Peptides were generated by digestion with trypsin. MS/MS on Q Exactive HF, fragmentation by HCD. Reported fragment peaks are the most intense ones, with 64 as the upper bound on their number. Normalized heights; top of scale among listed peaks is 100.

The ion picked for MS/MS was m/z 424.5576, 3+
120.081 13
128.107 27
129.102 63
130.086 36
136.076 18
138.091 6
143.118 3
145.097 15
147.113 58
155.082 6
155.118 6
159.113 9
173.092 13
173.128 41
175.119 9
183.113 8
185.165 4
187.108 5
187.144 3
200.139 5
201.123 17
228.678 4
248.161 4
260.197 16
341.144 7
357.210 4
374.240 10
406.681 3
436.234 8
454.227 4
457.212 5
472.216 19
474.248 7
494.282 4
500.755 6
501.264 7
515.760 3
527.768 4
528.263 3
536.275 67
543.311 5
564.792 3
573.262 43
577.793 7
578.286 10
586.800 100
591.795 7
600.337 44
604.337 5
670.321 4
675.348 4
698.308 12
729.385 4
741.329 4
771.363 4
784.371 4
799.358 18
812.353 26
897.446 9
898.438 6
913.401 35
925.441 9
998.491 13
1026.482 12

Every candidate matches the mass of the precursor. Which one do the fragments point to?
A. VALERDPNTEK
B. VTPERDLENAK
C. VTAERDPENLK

It's C: VTAERDPENLK. In terms of matched b and y ions, the counts are 2 for A, 5 for B and 9 for C.

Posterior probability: 0.99
Identified fragments: 129.102 = y1-H2O, 130.086 = y1-NH3, 145.097 = int TA-CO, 147.113 = y1, 155.082 = int TA-H2O, 173.092 = int TA, 173.128 = a2, 183.113 = b2-H2O, 201.123 = b2, 260.197 = y2, 341.144 = int PEN, 357.210 = y3-NH3, 374.240 = y3, 436.234 = y7++, 454.227 = int PENL, 472.216 = int AERD, 500.755 = y8++, 527.768 = y9-NH3++, 536.275 = y9++, 577.793 = y10-H2O++, 578.286 = y10-NH3++, 586.800 = y10++, 600.337 = y5